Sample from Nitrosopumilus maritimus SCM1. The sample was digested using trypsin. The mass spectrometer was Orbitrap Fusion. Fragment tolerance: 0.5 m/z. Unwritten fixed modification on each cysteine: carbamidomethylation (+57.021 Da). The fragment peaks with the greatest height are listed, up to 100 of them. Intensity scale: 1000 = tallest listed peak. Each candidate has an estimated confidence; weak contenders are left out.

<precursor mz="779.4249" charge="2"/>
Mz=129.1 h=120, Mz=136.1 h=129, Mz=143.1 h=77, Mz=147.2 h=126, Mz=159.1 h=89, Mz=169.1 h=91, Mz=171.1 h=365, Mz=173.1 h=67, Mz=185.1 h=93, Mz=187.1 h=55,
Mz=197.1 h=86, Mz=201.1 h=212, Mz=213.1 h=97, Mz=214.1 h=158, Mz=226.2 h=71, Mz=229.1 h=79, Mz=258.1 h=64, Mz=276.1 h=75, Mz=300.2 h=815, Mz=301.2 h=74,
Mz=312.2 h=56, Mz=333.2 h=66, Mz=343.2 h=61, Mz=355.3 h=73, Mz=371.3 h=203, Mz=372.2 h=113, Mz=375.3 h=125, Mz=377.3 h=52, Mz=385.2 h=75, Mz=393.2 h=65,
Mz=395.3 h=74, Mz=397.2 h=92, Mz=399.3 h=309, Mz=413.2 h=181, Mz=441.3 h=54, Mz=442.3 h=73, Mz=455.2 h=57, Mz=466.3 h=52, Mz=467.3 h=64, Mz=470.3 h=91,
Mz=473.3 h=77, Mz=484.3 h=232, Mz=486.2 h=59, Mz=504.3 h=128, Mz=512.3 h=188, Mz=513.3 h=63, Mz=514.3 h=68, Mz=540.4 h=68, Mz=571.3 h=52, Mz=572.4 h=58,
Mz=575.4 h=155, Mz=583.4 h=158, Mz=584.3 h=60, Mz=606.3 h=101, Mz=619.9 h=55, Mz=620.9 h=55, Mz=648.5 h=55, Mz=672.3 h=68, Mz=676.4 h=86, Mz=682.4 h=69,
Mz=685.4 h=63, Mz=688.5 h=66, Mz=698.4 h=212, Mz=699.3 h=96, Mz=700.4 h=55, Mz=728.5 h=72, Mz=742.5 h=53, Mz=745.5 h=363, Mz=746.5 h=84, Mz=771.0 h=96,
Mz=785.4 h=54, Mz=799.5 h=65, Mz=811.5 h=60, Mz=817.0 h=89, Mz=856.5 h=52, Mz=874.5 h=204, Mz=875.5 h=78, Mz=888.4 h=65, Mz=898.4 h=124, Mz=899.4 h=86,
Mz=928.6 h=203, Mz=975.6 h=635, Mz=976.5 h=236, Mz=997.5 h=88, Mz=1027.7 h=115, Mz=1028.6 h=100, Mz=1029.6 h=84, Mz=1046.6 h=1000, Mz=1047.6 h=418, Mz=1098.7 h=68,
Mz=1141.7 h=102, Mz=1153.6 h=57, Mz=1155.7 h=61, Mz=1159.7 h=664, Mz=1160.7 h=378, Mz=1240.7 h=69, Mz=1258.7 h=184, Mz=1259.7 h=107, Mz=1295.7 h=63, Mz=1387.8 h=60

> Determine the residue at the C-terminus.
Lysine, symbol K.

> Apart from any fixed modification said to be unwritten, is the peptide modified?
None to report.

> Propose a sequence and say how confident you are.
VAEVLATEGLAEVEK, 99%

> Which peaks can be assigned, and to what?
- 147.2: y1
- 276.1: y2
- 375.3: y3
- 504.3: y4
- 575.4: y5
- 688.5: y6
- 745.5: y7
- 874.5: y8
- 975.6: y9
- 1046.6: y10
- 1159.7: y11
- 1258.7: y12
- 1387.8: y13
- 171.1: b2
- 300.2: b3
- 399.3: b4
- 512.3: b5
- 583.4: b6
- 129.1: y1-H2O
- 258.1: y2-H2O
- 486.2: y4-H2O
- 728.5: y7-NH3
- 856.5: y8-H2O
- 1141.7: y11-H2O
- 1240.7: y12-H2O
- 143.1: a2
- 371.3: a4
- 484.3: a5
- 1155.7: a12
- 513.3: b5 isotope
- 584.3: b6 isotope
- 746.5: y7 isotope
- 875.5: y8 isotope
- 976.5: y9 isotope
- 1047.6: y10 isotope
- 1160.7: y11 isotope
- 1259.7: y12 isotope

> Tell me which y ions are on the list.
y1, y2, y3, y4, y5, y6, y7, y8, y9, y10, y11, y12 and y13.